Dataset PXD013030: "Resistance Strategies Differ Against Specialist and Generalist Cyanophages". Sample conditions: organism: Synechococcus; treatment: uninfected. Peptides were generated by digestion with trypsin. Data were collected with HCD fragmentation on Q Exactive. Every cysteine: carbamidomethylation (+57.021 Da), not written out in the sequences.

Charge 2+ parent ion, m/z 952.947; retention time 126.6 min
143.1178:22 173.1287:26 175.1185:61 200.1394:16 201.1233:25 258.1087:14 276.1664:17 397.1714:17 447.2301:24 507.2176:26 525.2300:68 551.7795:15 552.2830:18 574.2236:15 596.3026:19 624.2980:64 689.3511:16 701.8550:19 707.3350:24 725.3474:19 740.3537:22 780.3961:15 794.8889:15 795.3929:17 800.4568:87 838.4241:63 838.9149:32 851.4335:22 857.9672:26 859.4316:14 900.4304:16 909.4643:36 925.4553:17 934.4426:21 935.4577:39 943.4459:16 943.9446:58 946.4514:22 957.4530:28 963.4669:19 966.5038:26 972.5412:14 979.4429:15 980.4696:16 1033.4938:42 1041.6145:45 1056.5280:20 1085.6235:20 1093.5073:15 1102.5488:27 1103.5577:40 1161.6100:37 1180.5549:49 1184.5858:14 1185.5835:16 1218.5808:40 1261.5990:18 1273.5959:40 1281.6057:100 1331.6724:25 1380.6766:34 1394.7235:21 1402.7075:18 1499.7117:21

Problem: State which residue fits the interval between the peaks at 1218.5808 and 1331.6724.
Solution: They sit 113.0916 apart, and that matches leucine or isoleucine (L/I) (residue mass 113.0841).

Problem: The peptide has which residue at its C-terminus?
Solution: R, that is, arginine.

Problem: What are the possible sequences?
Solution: NDSWAIDHQATLNTYR [confident, 99%]

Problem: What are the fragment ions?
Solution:
  175.1185 y1
  966.5038 y8
  1103.5577 y9
  552.2830 y9^2
  1218.5808 y10
  1331.6724 y11
  1402.7075 y12
  701.8550 y12^2
  794.8889 y13^2
  574.2236 b5
  525.2300 b9-H2O^2
  943.9446 prec-H2O^2
  795.3929 y13^2 isotope